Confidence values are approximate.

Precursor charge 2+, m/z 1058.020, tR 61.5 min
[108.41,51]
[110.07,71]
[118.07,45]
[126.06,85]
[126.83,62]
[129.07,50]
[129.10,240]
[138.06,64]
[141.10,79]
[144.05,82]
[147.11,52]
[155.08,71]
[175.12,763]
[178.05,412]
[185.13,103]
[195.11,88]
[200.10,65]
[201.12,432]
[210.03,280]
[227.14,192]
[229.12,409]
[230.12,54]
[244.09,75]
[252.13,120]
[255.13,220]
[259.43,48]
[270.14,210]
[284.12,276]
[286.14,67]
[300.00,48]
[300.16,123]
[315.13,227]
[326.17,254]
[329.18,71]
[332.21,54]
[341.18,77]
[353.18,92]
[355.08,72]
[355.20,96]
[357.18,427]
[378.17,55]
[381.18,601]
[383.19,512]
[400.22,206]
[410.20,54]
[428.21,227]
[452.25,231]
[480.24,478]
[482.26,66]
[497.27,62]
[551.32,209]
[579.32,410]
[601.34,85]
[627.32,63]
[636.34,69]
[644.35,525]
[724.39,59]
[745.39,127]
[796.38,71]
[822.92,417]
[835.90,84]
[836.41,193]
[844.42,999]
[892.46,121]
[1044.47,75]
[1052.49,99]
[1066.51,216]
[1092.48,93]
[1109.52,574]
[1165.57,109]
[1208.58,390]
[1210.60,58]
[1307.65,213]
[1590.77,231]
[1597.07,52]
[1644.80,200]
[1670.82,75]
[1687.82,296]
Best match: DLAGAPPGEVVGC[+57.0215]FTPQSR[+0.9840]R
Match confidence: firm
Alternatives: -
Modifications: carbamidomethylation on C13 and citrullination on R19
Protein: Plakophilin-3 (PKP3, Q9Y446)
Residues: 557-576
Taxon: Homo sapiens
Neutral mass: 2114.025 Da
Order not shown by the fragments: D1-L2, P7-E9, P16-S18
Explained peaks: 844.42 y15 2+ | 175.12 y1 | 381.18 int(PPGE) | 1109.52 y9 | 644.35 y5 | 383.19 int(PGEV) | 480.24 int(PPGEV) | 201.12 a2 | 357.18 b4 | 579.32 int(PPGEVV) | 229.12 b2 | 1208.58 y10 | 1687.82 y15 | 284.12 int(PGE) | 1590.77 y14 | 428.21 b5 | 1307.65 y11 | 400.22 a5 | 745.39 y6 | 300.16 b3 | 892.46 y7 | 252.13 int(PPG) | 185.13 int(LA) | 1052.49 y8 | 1092.48 y9-NH3 | 195.11 int(PP) | 835.90 y15-NH3 2+ | 155.08 int(PG) | 329.18 a4 | 286.14 int(GEV) | 482.26 int(PGEVV) | 200.10 int(AGA) | 627.32 y5-NH3 | 332.21 y2 | 410.20 b5-H2O | 129.07 int(AG)

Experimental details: Taxon: Homo sapiens. Recorded for this sample: material: colon tissue; method: LC-MS/MS, Q Exactive HF. Proteolytic enzyme: trypsin. Fragmentation | HCD.